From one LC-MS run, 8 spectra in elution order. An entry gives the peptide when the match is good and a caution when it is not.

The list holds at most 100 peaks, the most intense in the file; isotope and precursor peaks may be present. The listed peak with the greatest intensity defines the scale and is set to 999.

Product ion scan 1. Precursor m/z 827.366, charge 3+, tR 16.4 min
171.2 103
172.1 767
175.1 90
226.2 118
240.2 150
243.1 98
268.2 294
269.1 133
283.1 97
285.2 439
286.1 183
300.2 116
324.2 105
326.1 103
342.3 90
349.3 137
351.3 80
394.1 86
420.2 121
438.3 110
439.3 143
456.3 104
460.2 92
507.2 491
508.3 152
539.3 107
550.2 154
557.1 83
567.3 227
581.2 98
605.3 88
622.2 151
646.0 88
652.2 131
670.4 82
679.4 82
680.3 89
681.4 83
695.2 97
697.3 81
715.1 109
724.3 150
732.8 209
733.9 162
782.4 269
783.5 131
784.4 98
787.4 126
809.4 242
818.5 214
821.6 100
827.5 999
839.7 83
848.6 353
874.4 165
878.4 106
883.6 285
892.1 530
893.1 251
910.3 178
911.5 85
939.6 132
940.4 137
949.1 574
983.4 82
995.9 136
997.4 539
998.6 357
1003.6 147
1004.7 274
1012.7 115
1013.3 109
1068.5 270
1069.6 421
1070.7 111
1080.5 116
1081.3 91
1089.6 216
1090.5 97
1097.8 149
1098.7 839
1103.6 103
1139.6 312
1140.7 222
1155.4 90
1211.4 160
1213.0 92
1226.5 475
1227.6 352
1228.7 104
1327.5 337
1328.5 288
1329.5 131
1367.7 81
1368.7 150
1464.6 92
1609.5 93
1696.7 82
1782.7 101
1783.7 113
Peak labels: b2 = 172.1, y1 = 175.1, b3 = 285.2, b4-H2O = 324.2, b4 = 342.3, y3 = 349.3, y4 = 420.2, b5-H2O = 438.3, b5 = 456.3, y5 = 507.2, y5 iso1 = 508.3, b6-NH3 = 567.3, y6 = 622.2, b7-H2O = 679.4, b7-NH3 = 680.3, b7 or b15-H2O++ = 697.3, y14++ or b16-H2O++ = 732.8, y7 = 782.4, y7 iso1 = 783.5, y17++ = 848.6, y18++ = 892.1, y8 = 910.3, y19-H2O++ = 939.6, y9 = 997.4, y9 iso1 = 998.6, y20++ = 1012.7, y10 = 1068.5, y21++ = 1069.6, y11 = 1139.6, y11 iso1 = 1140.7, y12 = 1226.5, y12 iso1 = 1227.6, y13 = 1327.5, y13 iso1 = 1328.5, y14 = 1464.6, y18 = 1782.7, y18 iso1 = 1783.7
Best hit: NGLGNQLSSGSHTSAASQC(cam)DSASSR with an M+1 precursor
Confidence: probable
Modified residues: carbamidomethylation on C19
Elemental formula: C94H155N35O42S
Protein match: Threonylcarbamoyladenosine tRNA methylthiotransferase (CDKAL1, Q5VV42)
Location: 520-544
Residues whose order the peaks leave open: N1-G2, Q6-L7, S9-S11

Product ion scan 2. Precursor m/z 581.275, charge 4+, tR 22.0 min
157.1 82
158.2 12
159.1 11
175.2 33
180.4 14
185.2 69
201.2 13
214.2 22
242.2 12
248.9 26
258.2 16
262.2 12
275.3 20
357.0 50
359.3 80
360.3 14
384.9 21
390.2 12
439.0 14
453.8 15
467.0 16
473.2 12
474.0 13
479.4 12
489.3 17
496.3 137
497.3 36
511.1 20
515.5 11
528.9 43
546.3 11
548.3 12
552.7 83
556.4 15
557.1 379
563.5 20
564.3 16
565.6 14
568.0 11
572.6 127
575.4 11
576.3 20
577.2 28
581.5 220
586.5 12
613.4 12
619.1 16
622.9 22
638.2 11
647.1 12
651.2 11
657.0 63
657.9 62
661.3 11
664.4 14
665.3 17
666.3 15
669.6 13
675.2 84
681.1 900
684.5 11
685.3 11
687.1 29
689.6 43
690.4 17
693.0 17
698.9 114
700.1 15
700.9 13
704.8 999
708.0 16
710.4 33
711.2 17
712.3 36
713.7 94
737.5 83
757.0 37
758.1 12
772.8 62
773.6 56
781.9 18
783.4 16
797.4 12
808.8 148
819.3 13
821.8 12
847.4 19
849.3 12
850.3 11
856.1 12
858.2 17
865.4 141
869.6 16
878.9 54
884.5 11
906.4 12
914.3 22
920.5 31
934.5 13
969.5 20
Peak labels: none
Best hit: no reliable match

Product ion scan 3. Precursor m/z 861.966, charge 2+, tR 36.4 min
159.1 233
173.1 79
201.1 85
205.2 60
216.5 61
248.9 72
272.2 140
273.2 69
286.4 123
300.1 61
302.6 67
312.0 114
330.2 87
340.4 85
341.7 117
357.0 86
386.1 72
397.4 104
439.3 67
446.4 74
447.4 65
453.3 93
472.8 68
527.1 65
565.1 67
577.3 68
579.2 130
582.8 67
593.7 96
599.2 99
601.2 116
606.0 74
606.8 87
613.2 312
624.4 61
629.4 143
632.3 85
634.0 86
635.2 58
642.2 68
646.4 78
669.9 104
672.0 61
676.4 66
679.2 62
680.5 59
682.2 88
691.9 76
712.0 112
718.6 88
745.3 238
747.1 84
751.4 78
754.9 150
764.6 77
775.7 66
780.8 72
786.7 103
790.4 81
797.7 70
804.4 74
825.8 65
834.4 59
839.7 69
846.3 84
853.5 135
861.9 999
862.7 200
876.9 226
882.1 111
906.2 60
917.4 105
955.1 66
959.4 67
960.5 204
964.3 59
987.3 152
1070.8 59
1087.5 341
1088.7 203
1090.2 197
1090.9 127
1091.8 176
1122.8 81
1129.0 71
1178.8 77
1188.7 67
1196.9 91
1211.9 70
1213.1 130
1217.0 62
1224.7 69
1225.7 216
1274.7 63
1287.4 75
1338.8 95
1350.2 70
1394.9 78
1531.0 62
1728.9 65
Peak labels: b3 = 272.2, y5 = 632.3, y11++ = 669.9, y6 = 745.3, y13++ = 754.9, b7 = 764.6, y7 = 846.3, y8 = 959.4, b10 = 1091.8, y10 = 1225.7, y11 = 1338.8, b14-H2O = 1531.0
Best hit: VDGLLHQ(deam)LTLQSNQR
Confidence: probable
Modified residues: deamidation on Q7
Elemental formula: C73H123N23O25
Protein match: Puratrophin-1 (PLEKHG4, Q58EX7)
Location: 431-445
Residues whose order the peaks leave open: V1-D2, H6-Q7, Q11-R15

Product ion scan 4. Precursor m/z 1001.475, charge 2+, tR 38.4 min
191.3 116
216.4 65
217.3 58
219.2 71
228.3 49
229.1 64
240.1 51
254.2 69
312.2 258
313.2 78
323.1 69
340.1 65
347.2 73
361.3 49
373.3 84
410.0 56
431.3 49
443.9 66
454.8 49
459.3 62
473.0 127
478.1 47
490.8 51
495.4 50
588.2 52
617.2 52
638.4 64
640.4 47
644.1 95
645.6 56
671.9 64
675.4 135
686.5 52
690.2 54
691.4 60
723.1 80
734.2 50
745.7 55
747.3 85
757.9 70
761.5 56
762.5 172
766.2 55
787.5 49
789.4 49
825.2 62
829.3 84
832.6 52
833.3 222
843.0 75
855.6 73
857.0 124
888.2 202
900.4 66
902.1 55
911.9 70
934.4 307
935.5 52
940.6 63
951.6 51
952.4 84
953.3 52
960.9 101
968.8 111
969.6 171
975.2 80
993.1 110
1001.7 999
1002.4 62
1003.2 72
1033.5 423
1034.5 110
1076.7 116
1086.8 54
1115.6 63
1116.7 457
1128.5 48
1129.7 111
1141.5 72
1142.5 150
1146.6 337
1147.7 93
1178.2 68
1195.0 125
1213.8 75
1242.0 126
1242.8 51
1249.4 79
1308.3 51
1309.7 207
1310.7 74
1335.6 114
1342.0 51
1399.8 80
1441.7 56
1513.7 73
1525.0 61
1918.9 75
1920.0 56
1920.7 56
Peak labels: b2 = 219.2, y2-NH3 = 229.1, y4 = 473.0, b5 = 478.1, y5 = 588.2, y6 = 675.4, y7 = 762.5, y8 = 833.3, y9 = 934.4, y9 iso1 = 935.5, b9-NH3 = 952.4, b9-NH3 iso1 = 953.3, b9 = 969.6, y10 = 1033.5, y10 iso1 = 1034.5, y11 = 1146.6, y11 iso1 = 1147.7, y12 = 1309.7, y14 = 1525.0
Best hit: AFSGDSQYIVTASSDNLAR
Confidence: confident
Modified residues: none
Elemental formula: C85H132N24O32
Protein match: Target of rapamycin complex subunit LST8 (MLST8, Q9BVC4)
Location: 277-295
Termini: one end was not made by the enzyme
Residues whose order the peaks leave open: A1-F2, S3-D5, S6-Q7, N16-R19

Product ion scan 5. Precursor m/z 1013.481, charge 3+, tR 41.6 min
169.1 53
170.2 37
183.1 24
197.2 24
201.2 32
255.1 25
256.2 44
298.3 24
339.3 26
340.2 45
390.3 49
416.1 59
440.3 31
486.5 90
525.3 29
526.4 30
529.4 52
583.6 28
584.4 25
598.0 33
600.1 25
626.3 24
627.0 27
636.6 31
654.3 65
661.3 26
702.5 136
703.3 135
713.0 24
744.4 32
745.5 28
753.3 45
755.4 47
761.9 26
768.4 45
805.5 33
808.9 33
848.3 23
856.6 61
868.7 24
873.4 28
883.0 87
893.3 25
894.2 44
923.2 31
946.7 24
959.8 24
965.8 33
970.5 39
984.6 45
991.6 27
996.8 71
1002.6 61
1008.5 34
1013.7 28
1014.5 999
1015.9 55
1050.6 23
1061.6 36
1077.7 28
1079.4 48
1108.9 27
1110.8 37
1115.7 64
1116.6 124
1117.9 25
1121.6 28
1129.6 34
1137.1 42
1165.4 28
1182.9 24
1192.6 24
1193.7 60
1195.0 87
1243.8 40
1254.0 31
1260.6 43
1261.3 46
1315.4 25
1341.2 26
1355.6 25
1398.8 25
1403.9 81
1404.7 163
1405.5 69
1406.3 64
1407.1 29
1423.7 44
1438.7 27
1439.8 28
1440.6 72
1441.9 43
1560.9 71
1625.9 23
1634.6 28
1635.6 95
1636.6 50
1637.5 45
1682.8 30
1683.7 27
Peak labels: none
Best hit: unidentified

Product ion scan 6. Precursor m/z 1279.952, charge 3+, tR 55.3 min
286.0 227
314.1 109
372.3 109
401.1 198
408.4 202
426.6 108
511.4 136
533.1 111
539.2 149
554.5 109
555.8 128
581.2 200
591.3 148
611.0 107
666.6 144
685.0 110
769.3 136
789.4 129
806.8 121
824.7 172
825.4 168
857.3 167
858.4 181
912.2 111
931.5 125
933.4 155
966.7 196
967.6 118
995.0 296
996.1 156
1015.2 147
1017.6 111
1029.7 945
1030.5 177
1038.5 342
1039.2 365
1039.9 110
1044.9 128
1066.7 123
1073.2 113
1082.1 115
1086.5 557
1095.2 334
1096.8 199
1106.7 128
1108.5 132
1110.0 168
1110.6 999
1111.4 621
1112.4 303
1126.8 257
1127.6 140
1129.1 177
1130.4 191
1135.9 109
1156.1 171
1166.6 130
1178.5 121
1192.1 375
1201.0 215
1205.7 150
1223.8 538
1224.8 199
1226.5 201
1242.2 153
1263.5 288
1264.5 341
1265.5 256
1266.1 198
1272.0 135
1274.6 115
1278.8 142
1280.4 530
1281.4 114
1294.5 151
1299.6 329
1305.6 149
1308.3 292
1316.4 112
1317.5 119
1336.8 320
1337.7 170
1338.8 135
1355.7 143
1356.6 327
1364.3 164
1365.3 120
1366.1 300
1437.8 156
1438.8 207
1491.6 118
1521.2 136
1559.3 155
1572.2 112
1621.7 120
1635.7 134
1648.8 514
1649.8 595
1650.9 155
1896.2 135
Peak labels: b7 = 857.3, b16++ = 966.7, b17++ = 995.0, b18-H2O++ = 1029.7, b18++ = 1038.5, b19++ = 1095.2, y10 = 1110.6, y10 iso1 = 1111.4, b9 = 1126.8, b9 iso1 = 1127.6, b21++ = 1201.0, b10-H2O or y11-H2O = 1205.7, y11 or b10 = 1223.8, b22-H2O++ = 1242.2, y23++ = 1264.5, y12 = 1336.8, y12 iso1 = 1337.7, y25++ = 1356.6, b24++ = 1364.3, y13 = 1437.8, y28++ = 1559.3, y15 = 1648.8, y15 iso1 = 1649.8
Best hit: ELQDSFHLRPSPYSNC(cam)GSLPNTILPEDSSTSLFK with an M+1 precursor
Confidence: possible
Close rivals: ELQDSFHLRPSPYSNC(cam)GSLPN(deam)TILPEDSSTSLFK - unlikely; ELQ(deam)DSFHLRPSPYSNC(cam)GSLPNTILPEDSSTSLFK - unlikely
Protein match: CREB-regulated transcription coactivator 3 (CRTC3, Q6UUV7)
Location: 526-559

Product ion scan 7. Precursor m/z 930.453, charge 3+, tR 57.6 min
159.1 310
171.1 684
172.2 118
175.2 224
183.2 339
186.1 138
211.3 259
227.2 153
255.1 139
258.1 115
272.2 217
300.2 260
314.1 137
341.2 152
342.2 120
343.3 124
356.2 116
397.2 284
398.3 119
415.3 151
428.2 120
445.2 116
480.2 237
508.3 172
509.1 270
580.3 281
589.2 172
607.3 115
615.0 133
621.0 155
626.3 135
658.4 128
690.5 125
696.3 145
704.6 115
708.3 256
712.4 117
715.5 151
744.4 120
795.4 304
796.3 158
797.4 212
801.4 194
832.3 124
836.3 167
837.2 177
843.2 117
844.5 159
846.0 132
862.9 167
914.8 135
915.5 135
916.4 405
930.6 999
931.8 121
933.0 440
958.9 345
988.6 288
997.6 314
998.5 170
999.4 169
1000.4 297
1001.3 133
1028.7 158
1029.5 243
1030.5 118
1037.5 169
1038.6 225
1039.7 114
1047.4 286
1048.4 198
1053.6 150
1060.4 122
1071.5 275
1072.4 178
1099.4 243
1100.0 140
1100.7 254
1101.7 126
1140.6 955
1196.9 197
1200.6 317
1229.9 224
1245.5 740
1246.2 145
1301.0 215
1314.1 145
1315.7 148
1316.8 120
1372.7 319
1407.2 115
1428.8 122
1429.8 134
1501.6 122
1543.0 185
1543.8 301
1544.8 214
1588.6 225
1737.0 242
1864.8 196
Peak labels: imm W = 159.1, b2 = 171.1, y1 = 175.2, a3 = 272.2, b3 = 300.2, b4 = 397.2, y4 = 580.3, b6 = 696.3, y5 = 708.3, y6 or b7 = 795.4, b17++ = 916.4, y17++ or b18++ = 997.6, y18-H2O++ = 1038.6, y18++ = 1047.4, y8 = 1071.5, y8 iso1 = 1072.4, y19++ = 1140.6, y9 = 1200.6, y21++ = 1245.5, y11 = 1428.8, y11 iso1 = 1429.8, y12 = 1543.8, y12 iso1 = 1544.8
Best hit: AVEPLWVEGAGHN(deam)DIELYSQYLER
Confidence: unlikely

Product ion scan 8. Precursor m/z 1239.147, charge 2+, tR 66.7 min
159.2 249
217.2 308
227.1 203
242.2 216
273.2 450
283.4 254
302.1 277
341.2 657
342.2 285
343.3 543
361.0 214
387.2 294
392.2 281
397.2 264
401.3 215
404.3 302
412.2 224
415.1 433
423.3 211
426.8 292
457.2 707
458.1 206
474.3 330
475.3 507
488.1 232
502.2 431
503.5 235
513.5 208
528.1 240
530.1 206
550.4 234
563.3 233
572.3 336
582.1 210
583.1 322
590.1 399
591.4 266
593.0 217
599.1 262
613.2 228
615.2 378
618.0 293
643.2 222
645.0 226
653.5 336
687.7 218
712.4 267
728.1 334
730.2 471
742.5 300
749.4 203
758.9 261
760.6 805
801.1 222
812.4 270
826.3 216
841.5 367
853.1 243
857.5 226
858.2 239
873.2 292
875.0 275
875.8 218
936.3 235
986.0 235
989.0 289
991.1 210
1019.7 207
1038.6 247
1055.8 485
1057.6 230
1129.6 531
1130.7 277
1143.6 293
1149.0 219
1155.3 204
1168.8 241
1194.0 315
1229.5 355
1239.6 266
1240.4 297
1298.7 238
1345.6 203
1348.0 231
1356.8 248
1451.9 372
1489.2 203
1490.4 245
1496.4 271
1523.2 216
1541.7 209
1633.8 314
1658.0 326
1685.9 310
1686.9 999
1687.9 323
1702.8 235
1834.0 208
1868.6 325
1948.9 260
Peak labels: none
Best hit: not identified

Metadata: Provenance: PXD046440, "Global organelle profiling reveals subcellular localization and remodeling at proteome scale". The study's record names Homo sapiens and Human coronavirus OC43. Sample conditions: strain: HEK293; material: cells. Digestion of the proteins employed trypsin. Acquisition: HCD on Orbitrap Fusion Lumos. The fragment scans are low resolution (about ±0.5 m/z).